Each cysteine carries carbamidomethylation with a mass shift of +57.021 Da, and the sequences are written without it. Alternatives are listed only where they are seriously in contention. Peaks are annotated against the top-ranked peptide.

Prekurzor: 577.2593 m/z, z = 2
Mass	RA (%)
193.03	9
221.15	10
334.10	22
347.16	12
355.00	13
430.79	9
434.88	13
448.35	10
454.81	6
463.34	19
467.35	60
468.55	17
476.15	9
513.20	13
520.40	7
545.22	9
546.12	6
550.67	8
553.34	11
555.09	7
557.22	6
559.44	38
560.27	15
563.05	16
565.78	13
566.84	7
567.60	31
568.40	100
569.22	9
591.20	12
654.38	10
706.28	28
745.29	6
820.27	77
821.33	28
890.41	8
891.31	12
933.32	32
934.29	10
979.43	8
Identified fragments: a2 193.03; b2 221.15; b3 334.10; y3 347.16; y8^2 467.35; y4 476.15; b5-H2O 545.22; b5 563.05; precursor-H2O^2 568.40; y5 591.20; y6 706.28; y7 820.27; y7 13C 821.33; y8 933.32; y8 13C 934.29; b9 979.43
Possible sequences:
1. GYINDDEATR (0.99)
Modifications: none
Chemical formula: C47H72N14O20
Mass error: -0.6 ppm
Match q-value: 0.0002
From protein: 4-coumarate--CoA ligase (KP509_12G038600, A0A8T2TK99)
Location: 439-448
Species: Ceratopteris richardii
Stretches of unproven order: G1-Y2, A8-T9

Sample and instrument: Sample from Ceratopteris richardii. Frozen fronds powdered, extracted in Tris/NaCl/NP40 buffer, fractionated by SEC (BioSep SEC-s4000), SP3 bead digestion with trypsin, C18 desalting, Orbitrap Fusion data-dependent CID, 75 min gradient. Protein cleavage by trypsin. Source instrument: Orbitrap Fusion. Fragment m/z values are accurate only to about 0.5.